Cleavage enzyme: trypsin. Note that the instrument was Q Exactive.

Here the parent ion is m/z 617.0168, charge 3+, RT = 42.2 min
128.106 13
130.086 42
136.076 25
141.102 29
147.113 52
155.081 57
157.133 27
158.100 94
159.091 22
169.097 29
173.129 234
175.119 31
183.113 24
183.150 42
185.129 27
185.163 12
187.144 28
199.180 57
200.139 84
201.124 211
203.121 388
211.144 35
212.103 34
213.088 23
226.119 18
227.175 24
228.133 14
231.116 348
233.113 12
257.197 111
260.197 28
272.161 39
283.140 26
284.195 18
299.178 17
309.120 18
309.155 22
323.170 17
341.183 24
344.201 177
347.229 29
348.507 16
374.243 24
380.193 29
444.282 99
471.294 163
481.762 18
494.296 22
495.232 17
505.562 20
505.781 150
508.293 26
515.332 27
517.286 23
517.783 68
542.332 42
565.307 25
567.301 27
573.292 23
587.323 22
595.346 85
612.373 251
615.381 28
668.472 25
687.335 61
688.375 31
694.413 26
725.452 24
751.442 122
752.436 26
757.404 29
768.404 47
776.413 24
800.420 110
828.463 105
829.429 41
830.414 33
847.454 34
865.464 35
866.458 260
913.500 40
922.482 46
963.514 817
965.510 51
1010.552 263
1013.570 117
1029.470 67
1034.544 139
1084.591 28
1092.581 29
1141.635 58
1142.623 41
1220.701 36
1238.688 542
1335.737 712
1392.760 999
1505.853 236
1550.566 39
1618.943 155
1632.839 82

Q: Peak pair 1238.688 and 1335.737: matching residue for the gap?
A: Difference 97.049, in line with proline (P) (residue mass 97.053).

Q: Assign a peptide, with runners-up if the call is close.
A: MVLIGPPGAGKGTQAPNLK
Reliability: near certain

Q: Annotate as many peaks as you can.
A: 147.113 y1+, 260.197 y2+, 374.243 y3+, 471.294 y4+, 542.332 y5+, 828.463 y8+, 1013.570 y10+, 1141.635 y12+, 1238.688 y13+, 1335.737 y14+, 1392.760 y15+, 1505.853 y16+, 1618.943 y17+, 231.116 b2+, 344.201 b3+, 130.086 y1-NH3+, 688.375 y15-NH3++, 203.121 a2+, 141.102 AP-CO internal, 155.081 GP internal, 169.097 AP internal, 199.180 LI-CO internal, 200.139 NL-CO internal, 212.103 PN internal, 226.119 PGA internal, 227.175 LI internal, 228.133 NL internal, 283.140 APN internal, 284.195 LIG internal, 309.155 GPPG internal, 323.170 PPGA internal, 380.193 PPGAG internal